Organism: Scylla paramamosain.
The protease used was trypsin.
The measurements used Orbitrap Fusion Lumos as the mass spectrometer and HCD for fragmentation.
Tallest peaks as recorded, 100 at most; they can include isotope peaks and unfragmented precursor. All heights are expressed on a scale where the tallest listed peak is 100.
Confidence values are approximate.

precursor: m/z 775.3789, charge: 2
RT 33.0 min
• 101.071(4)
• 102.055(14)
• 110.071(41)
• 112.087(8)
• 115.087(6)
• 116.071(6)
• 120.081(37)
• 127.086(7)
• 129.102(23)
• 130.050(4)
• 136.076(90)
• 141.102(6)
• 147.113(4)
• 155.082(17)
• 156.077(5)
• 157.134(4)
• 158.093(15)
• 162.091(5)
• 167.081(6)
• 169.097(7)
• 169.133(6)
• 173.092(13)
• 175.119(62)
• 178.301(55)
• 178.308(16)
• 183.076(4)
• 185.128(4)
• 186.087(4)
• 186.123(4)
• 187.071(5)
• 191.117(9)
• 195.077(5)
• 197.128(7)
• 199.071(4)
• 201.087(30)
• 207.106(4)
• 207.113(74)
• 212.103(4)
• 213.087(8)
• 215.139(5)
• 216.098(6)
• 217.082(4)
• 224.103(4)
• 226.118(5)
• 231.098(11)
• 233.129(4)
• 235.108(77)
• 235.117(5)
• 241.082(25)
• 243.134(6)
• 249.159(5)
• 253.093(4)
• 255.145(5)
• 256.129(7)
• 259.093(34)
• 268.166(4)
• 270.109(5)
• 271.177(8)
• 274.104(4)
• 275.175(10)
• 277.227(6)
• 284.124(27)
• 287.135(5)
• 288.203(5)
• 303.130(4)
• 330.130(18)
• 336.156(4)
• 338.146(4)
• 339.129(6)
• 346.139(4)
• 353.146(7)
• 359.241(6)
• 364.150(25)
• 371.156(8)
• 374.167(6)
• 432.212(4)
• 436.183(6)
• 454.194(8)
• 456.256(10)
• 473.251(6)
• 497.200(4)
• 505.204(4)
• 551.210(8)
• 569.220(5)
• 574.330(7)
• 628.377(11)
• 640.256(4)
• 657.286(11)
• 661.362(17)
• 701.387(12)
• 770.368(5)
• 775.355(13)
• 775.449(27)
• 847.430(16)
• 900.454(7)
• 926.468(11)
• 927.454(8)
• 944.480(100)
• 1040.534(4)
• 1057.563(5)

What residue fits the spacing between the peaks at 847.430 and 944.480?
A residue mass of 97.053, that of proline (P), matches the observed gap of 97.050.

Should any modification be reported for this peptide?
None to report.

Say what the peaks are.
* 944.480 = y9
* 136.076 = Imm-Y
* 235.108 = b2
* 207.113 = a2
* 175.119 = y1
* 259.093 = internal-EE
* 201.087 = internal-AE
* 284.124 = internal-PGE
* 364.150 = b3
* 241.082 = internal-EE-18
* 330.130 = internal-AEE
* 661.362 = y6
* 155.082 = internal-PG
* 847.430 = y8
* 158.093 = y1-17
* 102.055 = Imm-E
* 173.092 = internal-AE-28
* 926.468 = y9-18
* 231.098 = internal-EE-28
* 456.256 = y4-17
* 927.454 = y9-17
* 112.087 = Imm-R-17
* 371.156 = internal-PGES
* 271.177 = y2-17
* 127.086 = internal-PG-28
* 574.330 = y5
* 243.134 = internal-EI
* 374.167 = internal-STNA
* 216.098 = internal-TN
* 359.241 = y3
* 215.139 = internal-EI-28
* 287.135 = internal-TNA
* 1057.563 = y10
* 187.071 = internal-GE
* 288.203 = y2
* 268.166 = internal-IPG
* 199.071 = internal-ES-18
* 303.130 = internal-STN
* 1040.534 = y10-17
* 185.128 = internal-AL
* 186.087 = internal-NA
* 336.156 = a3
* 157.134 = internal-AL-28
* 217.082 = internal-ES
* 346.139 = b3-18
* 183.076 = internal-AE-18
* 274.104 = internal-GES

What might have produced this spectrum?
#1 YAEEIPGESTNALR, probability 0.99

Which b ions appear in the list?
b2 and b3.

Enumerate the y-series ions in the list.
y1, y2, y3, y5, y6, y8, y9 and y10.

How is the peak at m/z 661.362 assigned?
The peak at m/z 661.362 is y6: the last 6 residues (STNALR), charge 1+.

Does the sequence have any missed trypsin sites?
No.